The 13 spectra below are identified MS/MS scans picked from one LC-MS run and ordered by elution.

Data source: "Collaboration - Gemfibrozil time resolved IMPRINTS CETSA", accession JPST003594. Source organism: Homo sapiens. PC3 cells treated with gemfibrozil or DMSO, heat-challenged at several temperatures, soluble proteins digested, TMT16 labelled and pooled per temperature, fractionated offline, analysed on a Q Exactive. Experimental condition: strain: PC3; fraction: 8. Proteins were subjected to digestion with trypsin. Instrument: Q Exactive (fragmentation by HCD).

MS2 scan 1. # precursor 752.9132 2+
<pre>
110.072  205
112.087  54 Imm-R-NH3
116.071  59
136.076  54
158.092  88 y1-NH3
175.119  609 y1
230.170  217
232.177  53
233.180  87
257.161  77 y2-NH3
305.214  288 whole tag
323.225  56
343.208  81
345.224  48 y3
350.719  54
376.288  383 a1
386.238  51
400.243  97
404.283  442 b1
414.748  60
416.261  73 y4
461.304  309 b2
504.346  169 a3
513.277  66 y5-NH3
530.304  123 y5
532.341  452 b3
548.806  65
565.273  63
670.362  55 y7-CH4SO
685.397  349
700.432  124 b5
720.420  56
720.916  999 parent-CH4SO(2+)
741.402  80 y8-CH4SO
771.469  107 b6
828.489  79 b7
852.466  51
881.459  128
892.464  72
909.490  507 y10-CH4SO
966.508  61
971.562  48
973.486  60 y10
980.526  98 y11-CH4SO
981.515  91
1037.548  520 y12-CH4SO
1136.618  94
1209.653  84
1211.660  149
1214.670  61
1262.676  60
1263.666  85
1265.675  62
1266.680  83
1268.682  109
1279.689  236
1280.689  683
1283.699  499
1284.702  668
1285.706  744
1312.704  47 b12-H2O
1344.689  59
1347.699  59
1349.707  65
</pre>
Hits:
* (tmtpro)-VGAPAAGM(ox)NAAVR, 0.99
Bonds covered: 10 of 12; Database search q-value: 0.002; Termini: one end was not made by the enzyme

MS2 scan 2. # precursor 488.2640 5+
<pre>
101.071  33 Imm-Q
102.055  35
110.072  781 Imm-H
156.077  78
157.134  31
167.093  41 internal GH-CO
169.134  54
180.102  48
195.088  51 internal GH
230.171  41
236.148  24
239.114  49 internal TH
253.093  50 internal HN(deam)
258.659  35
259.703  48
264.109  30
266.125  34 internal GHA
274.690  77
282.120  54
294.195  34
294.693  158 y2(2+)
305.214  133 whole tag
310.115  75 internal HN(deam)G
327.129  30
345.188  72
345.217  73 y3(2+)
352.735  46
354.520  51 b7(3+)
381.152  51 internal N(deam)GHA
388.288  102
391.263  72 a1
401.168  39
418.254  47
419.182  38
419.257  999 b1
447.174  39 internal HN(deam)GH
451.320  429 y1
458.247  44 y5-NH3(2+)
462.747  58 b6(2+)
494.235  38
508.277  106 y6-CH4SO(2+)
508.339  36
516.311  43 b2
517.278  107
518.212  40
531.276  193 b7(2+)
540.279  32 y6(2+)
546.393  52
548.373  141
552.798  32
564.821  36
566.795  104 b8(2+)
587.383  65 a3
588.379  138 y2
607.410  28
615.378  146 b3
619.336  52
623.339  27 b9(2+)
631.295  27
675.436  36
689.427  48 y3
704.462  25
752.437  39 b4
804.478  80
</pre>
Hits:
* (tmtpro)-NPVHN(deam)GHALLM(ox)QDTHK(tmtpro), 0.95
Bonds covered: 12 of 15; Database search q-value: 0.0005

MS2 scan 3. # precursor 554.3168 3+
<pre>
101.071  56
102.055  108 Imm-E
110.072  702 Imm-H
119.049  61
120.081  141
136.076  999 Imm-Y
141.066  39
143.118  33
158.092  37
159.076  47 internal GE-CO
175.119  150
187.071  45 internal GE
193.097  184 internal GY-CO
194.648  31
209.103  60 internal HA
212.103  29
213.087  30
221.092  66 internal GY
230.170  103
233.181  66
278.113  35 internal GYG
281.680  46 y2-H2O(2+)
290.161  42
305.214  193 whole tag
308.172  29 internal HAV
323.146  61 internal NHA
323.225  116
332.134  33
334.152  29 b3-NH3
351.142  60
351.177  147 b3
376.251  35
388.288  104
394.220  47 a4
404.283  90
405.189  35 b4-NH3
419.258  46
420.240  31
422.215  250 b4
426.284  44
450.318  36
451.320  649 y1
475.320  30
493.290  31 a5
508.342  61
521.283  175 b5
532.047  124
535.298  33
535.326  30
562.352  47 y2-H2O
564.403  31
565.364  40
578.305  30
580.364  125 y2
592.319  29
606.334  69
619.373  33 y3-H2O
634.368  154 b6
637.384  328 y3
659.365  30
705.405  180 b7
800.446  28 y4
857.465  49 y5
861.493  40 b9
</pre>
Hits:
* VNHAVLAVGYGEK(tmtpro), 0.99
Bonds covered: 10 of 12; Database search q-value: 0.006

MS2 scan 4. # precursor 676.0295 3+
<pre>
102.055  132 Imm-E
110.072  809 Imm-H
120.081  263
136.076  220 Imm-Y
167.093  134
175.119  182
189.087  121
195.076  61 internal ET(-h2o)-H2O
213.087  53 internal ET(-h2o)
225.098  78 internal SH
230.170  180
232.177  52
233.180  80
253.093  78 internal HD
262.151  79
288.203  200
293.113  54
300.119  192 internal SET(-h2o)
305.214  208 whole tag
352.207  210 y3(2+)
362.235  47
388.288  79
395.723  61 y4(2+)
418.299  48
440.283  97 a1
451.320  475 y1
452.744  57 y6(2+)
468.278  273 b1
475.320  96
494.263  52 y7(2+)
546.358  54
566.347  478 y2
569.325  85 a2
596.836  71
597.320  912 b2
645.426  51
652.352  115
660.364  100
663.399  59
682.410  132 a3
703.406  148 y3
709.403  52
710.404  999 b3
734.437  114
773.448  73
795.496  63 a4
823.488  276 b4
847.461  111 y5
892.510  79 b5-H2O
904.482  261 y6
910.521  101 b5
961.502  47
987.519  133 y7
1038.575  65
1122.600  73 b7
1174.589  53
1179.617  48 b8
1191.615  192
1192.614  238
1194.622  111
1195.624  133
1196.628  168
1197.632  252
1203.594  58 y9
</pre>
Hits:
* (tmtpro)-YELISET(-h2o)GGSHDK(tmtpro), 0.90
Bonds covered: 12 of 12; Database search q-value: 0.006

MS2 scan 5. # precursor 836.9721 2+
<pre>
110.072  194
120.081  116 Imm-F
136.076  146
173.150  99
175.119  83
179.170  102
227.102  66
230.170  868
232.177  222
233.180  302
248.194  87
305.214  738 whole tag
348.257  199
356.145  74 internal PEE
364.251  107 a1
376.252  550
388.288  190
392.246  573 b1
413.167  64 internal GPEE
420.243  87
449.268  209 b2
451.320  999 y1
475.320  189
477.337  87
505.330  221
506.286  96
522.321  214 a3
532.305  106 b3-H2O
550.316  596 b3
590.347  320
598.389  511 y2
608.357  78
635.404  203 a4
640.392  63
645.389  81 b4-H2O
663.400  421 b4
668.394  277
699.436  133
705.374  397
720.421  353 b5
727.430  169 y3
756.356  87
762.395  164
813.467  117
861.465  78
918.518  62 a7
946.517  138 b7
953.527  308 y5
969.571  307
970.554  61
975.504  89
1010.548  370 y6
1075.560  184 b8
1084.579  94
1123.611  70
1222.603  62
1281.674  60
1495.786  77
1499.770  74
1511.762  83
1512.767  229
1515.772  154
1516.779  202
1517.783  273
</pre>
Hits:
* (tmtpro)-SGTLGPEEFK(tmtpro), 0.99
Bonds covered: 8 of 9; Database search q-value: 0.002; Termini: one end was not made by the enzyme

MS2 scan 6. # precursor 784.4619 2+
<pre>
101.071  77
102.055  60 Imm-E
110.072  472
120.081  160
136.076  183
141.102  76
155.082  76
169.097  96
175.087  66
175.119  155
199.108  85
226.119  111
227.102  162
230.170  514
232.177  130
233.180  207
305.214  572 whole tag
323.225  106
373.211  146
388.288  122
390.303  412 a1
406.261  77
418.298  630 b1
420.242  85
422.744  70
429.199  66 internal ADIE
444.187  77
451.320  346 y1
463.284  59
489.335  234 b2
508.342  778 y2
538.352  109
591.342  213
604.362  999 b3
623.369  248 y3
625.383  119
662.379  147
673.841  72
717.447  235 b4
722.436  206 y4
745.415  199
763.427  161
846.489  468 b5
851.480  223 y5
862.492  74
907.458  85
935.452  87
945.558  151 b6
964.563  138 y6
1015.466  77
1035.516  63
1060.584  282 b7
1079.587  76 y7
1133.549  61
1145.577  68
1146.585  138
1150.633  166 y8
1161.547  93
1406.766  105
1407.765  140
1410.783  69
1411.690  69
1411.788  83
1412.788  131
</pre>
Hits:
* (tmtpro)-IADIEVDGK(tmtpro), 0.99
Bonds covered: 8 of 8; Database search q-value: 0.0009; Termini: one end was not made by the enzyme

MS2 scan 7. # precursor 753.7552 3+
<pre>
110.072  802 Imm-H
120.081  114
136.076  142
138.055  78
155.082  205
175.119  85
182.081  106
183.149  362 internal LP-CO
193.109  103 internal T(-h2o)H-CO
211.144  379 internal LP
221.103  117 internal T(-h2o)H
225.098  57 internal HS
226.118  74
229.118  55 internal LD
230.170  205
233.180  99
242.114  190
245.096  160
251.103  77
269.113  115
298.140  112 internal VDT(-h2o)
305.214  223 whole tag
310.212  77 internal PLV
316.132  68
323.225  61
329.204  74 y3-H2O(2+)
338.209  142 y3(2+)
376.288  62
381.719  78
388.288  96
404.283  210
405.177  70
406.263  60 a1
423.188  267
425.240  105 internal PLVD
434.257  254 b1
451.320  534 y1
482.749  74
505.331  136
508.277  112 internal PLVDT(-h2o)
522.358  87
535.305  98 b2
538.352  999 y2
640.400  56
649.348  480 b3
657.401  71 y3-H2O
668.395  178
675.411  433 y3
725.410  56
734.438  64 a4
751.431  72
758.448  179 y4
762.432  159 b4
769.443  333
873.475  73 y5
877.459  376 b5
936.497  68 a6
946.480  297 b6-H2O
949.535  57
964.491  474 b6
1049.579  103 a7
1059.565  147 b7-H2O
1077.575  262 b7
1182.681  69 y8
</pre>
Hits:
* (tmtpro)-ETNLDSLPLVDT(-h2o)HSK(tmtpro), 0.85
Bonds covered: 12 of 14; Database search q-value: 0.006

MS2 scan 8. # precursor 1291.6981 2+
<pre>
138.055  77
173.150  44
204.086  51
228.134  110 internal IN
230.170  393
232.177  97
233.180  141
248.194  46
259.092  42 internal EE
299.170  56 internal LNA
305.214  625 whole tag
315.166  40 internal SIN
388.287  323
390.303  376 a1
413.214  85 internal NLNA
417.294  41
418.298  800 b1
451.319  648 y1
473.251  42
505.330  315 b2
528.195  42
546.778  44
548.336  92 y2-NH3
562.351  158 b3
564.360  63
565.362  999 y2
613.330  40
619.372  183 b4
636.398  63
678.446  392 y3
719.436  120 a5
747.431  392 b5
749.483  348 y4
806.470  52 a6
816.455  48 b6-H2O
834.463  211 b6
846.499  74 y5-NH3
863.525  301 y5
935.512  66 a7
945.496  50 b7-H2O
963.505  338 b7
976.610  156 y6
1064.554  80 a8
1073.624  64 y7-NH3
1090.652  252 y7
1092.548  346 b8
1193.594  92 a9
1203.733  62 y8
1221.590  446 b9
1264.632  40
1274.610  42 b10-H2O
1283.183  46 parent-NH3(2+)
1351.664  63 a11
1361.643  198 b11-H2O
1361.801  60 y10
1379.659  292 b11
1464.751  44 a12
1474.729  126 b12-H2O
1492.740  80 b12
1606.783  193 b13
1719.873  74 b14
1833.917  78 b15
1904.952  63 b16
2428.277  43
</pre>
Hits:
* (tmtpro)-LSGGQSEEEASINLNAINK(tmtpro), 0.99
Bonds covered: 17 of 18; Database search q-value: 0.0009; Termini: one end was not made by the enzyme

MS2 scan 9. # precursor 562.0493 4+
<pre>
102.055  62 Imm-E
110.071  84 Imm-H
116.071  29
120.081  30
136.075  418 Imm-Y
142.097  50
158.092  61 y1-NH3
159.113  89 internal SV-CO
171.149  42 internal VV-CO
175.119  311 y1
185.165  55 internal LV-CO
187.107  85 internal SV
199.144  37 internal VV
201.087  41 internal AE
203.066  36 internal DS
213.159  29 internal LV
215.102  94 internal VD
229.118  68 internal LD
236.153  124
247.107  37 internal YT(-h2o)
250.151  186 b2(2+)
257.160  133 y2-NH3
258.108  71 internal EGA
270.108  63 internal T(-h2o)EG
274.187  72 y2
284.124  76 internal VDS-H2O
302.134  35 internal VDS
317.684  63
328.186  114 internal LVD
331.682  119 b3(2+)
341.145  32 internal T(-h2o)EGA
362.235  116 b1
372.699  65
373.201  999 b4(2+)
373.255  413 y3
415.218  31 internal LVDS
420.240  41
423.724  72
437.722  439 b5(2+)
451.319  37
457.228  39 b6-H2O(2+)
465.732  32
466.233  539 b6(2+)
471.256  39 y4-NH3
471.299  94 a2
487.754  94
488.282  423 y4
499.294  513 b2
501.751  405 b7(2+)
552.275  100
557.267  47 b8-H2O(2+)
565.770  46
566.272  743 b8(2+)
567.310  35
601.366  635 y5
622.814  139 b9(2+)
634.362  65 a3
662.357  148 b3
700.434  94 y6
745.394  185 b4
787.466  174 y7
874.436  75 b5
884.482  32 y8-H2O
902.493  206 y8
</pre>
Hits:
* (tmtpro)-GHYT(-h2o)EGAELVDSVLDVVR, 0.90
Bonds covered: 17 of 17; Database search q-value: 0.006

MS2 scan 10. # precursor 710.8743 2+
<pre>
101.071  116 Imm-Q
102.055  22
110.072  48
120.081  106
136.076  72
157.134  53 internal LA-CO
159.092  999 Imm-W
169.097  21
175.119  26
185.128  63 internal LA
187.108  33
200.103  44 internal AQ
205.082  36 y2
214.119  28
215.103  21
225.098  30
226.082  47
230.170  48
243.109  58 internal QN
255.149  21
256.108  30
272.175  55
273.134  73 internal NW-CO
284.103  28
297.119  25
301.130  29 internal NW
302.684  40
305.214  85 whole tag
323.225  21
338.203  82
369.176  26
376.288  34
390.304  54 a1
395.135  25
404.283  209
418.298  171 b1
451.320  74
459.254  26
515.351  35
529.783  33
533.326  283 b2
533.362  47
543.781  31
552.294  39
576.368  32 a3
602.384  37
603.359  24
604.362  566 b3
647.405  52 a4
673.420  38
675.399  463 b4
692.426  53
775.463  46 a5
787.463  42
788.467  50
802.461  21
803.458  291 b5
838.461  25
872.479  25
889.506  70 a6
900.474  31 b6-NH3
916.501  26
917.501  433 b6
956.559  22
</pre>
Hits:
* (tmtpro)-IDAAQNWLAD, 0.99
Bonds covered: 7 of 9; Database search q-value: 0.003; Termini: one end was not made by the enzyme

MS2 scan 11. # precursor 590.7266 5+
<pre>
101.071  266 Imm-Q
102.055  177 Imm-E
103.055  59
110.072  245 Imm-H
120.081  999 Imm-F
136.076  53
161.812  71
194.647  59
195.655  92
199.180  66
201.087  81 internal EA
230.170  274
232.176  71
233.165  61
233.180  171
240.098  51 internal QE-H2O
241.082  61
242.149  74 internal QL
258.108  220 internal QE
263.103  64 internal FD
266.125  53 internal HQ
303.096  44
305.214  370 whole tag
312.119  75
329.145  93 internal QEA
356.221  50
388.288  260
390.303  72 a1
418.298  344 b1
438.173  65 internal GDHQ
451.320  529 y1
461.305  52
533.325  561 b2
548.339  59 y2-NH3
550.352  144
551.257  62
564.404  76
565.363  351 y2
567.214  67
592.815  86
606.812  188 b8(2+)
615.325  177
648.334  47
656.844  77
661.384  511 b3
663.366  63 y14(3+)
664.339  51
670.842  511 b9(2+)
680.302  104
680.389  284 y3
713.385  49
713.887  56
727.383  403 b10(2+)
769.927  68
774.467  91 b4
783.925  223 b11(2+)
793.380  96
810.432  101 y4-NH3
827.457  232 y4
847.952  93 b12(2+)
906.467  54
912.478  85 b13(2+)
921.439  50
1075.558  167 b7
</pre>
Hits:
* (tmtpro)-IDQLEGDHQLIQEALIFDNK(tmtpro) selected as M+2, 0.99
Bonds covered: 16 of 19; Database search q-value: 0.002

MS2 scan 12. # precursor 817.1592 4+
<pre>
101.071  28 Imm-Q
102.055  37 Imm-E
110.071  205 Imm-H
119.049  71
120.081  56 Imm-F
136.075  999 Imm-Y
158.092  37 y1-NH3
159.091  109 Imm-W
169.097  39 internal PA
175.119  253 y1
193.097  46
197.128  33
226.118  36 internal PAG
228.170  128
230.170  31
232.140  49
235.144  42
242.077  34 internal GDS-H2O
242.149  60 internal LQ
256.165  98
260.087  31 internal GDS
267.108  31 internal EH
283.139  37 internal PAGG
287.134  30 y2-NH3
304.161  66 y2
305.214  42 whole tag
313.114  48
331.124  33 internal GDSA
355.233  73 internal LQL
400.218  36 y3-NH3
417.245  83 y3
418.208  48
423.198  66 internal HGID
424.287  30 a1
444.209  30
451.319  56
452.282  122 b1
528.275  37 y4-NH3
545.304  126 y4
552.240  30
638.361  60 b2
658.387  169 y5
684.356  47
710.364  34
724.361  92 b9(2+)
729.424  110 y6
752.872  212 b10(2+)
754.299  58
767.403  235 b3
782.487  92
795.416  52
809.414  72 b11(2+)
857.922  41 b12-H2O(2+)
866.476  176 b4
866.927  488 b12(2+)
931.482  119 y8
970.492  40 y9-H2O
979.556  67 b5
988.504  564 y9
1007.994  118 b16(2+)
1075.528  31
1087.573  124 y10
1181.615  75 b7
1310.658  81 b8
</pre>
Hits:
* (tmtpro)-FWEVISDEHGIDPAGGYVGDSALQLER selected as M+1, 0.99
Bonds covered: 21 of 26; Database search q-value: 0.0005

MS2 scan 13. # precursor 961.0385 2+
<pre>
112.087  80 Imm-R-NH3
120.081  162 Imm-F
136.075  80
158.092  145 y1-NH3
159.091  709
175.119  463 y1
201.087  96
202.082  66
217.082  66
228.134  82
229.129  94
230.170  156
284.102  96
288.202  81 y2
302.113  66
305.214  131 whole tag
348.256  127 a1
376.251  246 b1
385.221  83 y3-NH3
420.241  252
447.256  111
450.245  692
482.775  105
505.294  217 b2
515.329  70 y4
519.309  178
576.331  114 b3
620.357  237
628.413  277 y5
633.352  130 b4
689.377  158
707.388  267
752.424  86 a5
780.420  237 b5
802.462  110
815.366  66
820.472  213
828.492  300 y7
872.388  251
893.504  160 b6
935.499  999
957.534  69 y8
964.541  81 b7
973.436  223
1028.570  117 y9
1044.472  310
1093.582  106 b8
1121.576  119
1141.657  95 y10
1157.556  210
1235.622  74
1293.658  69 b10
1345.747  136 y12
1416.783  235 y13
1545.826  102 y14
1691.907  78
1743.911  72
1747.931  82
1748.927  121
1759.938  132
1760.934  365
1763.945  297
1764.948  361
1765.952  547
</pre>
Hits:
* (tmtpro)-AEAGFLAEAELLNLR, 0.99
Bonds covered: 12 of 14; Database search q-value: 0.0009; Termini: one end was not made by the enzyme